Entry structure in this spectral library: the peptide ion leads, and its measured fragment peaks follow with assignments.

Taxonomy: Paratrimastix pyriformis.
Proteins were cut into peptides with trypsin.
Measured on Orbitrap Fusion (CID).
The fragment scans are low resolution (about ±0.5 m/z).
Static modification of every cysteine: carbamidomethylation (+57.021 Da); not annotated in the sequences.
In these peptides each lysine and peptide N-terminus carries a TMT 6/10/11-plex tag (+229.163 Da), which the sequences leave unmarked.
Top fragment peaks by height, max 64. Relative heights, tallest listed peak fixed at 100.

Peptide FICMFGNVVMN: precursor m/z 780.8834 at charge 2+
<peaks>
231.1 | 2
264.1 | 11 <y2>
363.2 | 9 <y3>
376.3 | 1
377.2 | 2
462.2 | 3 <y4>
464.5 | 2
490.3 | 4 <b2>
501.1 | 2
517.2 | 1
550.3 | 3
571.3 | 1
576.2 | 2
585.7 | 2
599.2 | 1
599.8 | 50
600.9 | 6
601.8 | 3
626.8 | 2
633.2 | 3 <y6>
640.9 | 2
642.4 | 1
648.2 | 3
649.2 | 100
650.3 | 11
657.1 | 1
690.2 | 2
697.8 | 1
706.8 | 8
712.2 | 1
714.9 | 44
715.8 | 3
716.7 | 2
721.8 | 2
727.6 | 1
753.2 | 1
758.9 | 1
759.8 | 1
762.6 | 2
763.4 | 3
764.2 | 1
769.3 | 3
772.0 | 7 <prec-H2O++>
772.9 | 2
822.4 | 2
841.6 | 2
928.4 | 8 <b5>
929.2 | 2
955.1 | 2
982.7 | 3
983.4 | 2
985.5 | 2 <b6>
1071.6 | 3
1099.6 | 6 <b7>
1138.5 | 1
1139.6 | 3
1140.6 | 2
1198.7 | 26 <b8>
1199.9 | 4
1201.9 | 1
1203.0 | 1
1281.0 | 2
1297.9 | 44 <b9>
</peaks>
Reliability: 99%

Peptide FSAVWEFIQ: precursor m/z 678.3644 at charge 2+
<peaks>
260.2 | 7 <y2>
261.2 | 1
317.2 | 2
318.2 | 2
330.2 | 1
376.4 | 15
377.3 | 2
407.1 | 6 <y3>
475.3 | 4
489.4 | 8
490.6 | 3
527.3 | 2
535.2 | 2
536.2 | 7 <y4>
540.1 | 2
547.2 | 2
548.8 | 73
549.6 | 3
551.6 | 7
560.3 | 2
561.2 | 1
568.0 | 1
591.2 | 4
596.0 | 1
605.3 | 100
606.2 | 6
607.8 | 5
608.6 | 2
610.7 | 1
625.0 | 1
633.2 | 1
634.3 | 12 <b4>
647.3 | 2
661.4 | 2
663.5 | 1
666.4 | 6
667.1 | 7
669.4 | 2
670.0 | 2
689.5 | 2
722.2 | 11 <y5>
728.1 | 1
737.3 | 3
760.4 | 1
764.0 | 2
772.8 | 25
784.2 | 3
785.5 | 2
800.6 | 2
818.4 | 3
820.3 | 12 <b5>
821.3 | 3
829.3 | 14
840.5 | 2
897.6 | 2
898.5 | 1
949.5 | 26 <b6>
1096.6 | 34 <b7>
1097.7 | 2 <b7 isotope>
1098.4 | 3
1101.8 | 2
1209.0 | 3
1209.7 | 59 <b8>
1210.8 | 5 <b8 isotope>
</peaks>
Reliability: 99%